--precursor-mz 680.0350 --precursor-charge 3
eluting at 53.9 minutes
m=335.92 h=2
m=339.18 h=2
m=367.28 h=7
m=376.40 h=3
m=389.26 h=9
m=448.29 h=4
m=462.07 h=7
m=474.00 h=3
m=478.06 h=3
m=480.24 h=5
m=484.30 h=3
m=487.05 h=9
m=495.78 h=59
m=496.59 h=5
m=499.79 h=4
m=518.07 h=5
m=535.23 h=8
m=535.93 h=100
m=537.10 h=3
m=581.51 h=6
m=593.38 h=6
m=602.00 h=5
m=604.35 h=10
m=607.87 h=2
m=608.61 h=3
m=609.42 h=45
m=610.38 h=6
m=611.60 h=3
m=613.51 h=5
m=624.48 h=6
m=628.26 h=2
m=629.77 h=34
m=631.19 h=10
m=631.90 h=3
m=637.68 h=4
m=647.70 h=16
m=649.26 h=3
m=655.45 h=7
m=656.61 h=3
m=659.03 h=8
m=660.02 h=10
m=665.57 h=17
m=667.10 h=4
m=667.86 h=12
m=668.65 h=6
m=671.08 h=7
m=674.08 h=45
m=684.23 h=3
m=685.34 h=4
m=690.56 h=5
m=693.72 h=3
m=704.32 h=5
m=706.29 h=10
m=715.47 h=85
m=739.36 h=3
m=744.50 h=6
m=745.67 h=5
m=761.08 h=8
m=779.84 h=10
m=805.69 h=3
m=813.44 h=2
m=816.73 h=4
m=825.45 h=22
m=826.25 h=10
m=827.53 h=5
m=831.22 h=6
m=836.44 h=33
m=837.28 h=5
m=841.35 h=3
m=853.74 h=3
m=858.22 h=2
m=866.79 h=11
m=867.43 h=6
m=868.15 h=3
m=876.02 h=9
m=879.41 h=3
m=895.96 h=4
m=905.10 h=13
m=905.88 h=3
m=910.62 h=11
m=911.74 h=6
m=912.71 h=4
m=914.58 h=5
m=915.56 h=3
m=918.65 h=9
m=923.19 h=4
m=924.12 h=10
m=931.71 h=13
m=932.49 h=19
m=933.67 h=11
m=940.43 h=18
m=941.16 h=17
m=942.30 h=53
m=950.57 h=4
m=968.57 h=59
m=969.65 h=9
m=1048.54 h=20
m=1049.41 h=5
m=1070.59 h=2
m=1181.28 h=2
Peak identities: y3 +TLR (389.26), y5 +IE (631.19), y6 +I (744.50), y8 +HS (968.57), y11++ +NPD(na) (659.03), y12++ +I (715.47), y13++ +E (779.84), b1 +(tmt)-H (367.28), b2 +L (480.24), b3 +E (609.42), b7 (1070.59), b7++ (535.93), b8++ +H (604.35), b9++ +S (647.70), b11++ +II (761.08), b12++ +E (825.45), b13++ +T (876.02), b14++ +L (932.49), b5 or y14++ (836.44), precursor-H2O+++ (674.08), b3 M+1 (610.38), y8 M+1 (969.65)
Possible peptides:
1. (tmt)-HLEINPDHSIIETLR and a sodium ion in place of a proton (+21.982 Da), position not fixed by the fragments (very likely, 90%)
Measured neutral mass: 2037.083 Da

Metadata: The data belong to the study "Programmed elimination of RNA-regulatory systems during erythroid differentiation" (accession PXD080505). Species in the dataset: Homo sapiens and Mus musculus. Recorded for this sample: material: sorted blood reticulocytes; method: TMT multiplexed, SPS-MS3 with FAIMS; fraction: BPRP fraction 03. Digested with trypsin. Precursors were fragmented using CID. Fragment m/z values are accurate only to about 0.5.